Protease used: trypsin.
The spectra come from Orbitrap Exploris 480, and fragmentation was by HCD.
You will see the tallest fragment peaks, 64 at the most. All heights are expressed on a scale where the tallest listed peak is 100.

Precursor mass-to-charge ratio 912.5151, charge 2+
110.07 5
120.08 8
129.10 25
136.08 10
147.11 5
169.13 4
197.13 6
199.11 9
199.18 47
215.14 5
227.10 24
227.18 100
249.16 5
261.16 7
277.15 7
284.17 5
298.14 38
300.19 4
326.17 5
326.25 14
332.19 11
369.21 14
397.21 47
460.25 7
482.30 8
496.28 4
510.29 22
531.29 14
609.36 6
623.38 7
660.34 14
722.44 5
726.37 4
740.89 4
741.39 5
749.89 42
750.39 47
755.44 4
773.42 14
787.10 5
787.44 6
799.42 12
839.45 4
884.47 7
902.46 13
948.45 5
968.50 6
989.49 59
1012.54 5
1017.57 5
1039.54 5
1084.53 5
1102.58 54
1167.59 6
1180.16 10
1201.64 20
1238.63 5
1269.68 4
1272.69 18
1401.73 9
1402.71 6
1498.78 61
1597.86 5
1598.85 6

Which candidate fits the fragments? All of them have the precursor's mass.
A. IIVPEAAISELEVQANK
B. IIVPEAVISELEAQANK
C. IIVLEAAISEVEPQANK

Select B (IIVPEAVISELEAQANK).

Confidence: confident
Peak assignments: 147.11 y1, 261.16 y2, 332.19 y3, 460.25 y4, 531.29 y5, 660.34 y6, 773.42 y7, 902.46 y8, 989.49 y9, 1102.58 y10, 1201.64 y11, 1272.69 y12, 1401.73 y13, 1498.78 y14, 749.89 y14 2+, 1597.86 y15, 799.42 y15 2+, 227.18 b2, 326.25 b3, 623.38 b6, 722.44 b7, 129.10 y1-H2O, 740.89 y14-H2O 2+, 741.39 y14-NH3 2+, 199.18 a2, 169.13 int. VP-CO, 197.13 int. VP, 199.11 int. PE-CO, 227.10 int. PE, 298.14 int. PEA, 300.19 int. VIS, 326.17 int. VPE, 397.21 int. VPEA, 510.29 int. PEAVI, 750.39 y14 2+ isotope